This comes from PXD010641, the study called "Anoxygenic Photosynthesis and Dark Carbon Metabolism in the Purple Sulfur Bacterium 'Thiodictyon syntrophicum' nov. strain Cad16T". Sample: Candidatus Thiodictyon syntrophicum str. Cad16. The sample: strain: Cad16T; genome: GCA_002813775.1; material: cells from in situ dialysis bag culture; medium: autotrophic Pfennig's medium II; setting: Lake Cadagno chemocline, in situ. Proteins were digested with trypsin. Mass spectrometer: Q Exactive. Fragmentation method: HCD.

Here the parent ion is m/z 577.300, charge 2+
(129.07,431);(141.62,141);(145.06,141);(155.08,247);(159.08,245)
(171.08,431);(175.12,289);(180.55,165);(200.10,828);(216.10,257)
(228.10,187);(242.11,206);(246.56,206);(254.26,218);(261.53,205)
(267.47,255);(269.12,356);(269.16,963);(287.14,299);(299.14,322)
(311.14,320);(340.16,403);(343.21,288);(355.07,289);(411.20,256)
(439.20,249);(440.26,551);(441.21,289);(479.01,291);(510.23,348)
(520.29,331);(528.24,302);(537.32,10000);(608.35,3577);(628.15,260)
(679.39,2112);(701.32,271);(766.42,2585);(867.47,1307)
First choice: GAASTSAAPPPAR 99%
Explained intensity: 77%
Bonds covered: 10 of 12
Taxon: Candidatus Thiodictyon
Observed mass: 1152.585 Da
Order not fixed by the main ion series: G1-A2, P11-A12
Fragment matches:
(129.07,431) b2;(141.62,141) ?;(145.06,141) ?;(155.08,247) ?;(159.08,245) int(AS)
(171.08,431) ?;(175.12,289) y1;(180.55,165) ?;(200.10,828) b3;(216.10,257) ?
(228.10,187) ?;(242.11,206) ?;(246.56,206) ?;(254.26,218) ?;(261.53,205) ?
(267.47,255) ?;(269.12,356) b4-H2O;(269.16,963) ?;(287.14,299) b4;(299.14,322) ?
(311.14,320) ?;(340.16,403) ?;(343.21,288) y3;(355.07,289) ?;(411.20,256) ?
(439.20,249) ?;(440.26,551) y4;(441.21,289) ?;(479.01,291) ?;(510.23,348) ?
(520.29,331) y5-NH3;(528.24,302) b7-H2O;(537.32,10000) y5;(608.35,3577) y6;(628.15,260) ?
(679.39,2112) y7;(701.32,271) ?;(766.42,2585) y8;(867.47,1307) y9